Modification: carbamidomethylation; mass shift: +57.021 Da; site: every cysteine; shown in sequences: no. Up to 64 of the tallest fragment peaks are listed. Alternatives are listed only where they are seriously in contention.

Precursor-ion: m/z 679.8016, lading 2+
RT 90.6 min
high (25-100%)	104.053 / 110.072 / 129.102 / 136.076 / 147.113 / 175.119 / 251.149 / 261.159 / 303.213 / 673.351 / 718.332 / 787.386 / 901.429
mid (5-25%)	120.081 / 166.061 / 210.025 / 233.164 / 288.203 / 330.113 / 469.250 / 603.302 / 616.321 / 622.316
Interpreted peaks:
y1 +R: 175.119
y2 +L: 288.203
y5 +PAC: 616.321
y6 +G: 673.351
y8 +GG: 787.386
y9 +N: 901.429
b3 +(pyro)-QSM: 330.113
imm M: 104.053
Candidates: {"(pyro)-QSMQNGGGPACLR": "near certain"}
Modified residues: cyclisation to pyroglutamate on the N-terminus | Matched intensity: 37% | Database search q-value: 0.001 | Species: Pseudomonas putida | Observed mass: 1357.589 Da | Order not shown by the fragments: Q1-M3, P9-C11

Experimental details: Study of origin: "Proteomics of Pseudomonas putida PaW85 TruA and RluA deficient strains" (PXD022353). The specimen is from Pseudomonas putida KT2440. Experimental condition: strain: PaW85 (KT2440 isogenic); material: whole cells; genotype: rluA deletion; medium: M9 glucose + casamino acids; time: mid-log phase. The enzyme used for digestion was trypsin. The instrument was LTQ Orbitrap XL.